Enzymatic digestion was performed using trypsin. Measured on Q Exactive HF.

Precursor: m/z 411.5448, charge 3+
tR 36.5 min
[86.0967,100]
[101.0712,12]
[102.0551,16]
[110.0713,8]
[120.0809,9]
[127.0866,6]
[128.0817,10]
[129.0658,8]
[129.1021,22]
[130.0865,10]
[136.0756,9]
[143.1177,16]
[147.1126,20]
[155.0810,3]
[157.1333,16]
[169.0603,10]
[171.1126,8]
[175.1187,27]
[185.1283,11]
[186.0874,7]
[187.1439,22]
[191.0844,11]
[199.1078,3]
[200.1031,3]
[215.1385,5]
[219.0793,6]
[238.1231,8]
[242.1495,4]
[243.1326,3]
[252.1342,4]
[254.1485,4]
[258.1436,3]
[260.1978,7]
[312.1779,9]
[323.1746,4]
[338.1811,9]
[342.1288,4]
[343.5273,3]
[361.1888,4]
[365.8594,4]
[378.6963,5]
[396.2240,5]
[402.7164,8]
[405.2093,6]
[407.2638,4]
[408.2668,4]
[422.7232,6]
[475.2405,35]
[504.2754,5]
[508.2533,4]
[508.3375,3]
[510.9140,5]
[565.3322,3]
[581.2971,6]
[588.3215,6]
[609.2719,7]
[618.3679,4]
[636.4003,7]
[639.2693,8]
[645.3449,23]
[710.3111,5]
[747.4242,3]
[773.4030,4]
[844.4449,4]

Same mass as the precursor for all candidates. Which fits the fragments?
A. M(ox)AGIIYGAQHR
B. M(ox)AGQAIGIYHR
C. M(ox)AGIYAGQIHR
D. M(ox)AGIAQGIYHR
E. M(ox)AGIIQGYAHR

Answer: D
b and y ions with a match: 5 for A, 8 for B, 5 for C, 11 for D and 5 for E.

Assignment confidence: very high
Matched peaks: 175.1187 [y1 +R] | 312.1779 [y2 +H] | 475.2405 [y3 +Y] | 238.1231 [y3++] | 588.3215 [y4 +I] | 645.3449 [y5 +G] | 323.1746 [y5++] | 773.4030 [y6 +Q] | 844.4449 [y7 +A] | 422.7232 [y7++] | 219.0793 [b2 +M(ox)A] | 378.6963 [y6-NH3++] | 155.0810 [b2-CH4SO] | 396.2240 [b5-CH4SO] | 191.0844 [a2] | 129.0658 [internal-AG] | 143.1177 [internal-GI-CO] | 157.1333 [internal-IA-CO] | 171.1126 [internal-GI] | 185.1283 [internal-IA] | 186.0874 [internal-QG] | 200.1031 [internal-AQ] | 242.1495 [internal-AGI] | 86.0967 [Imm-L/I] | 101.0712 [Imm-Q] | 110.0713 [Imm-H] | 136.0756 [Imm-Y]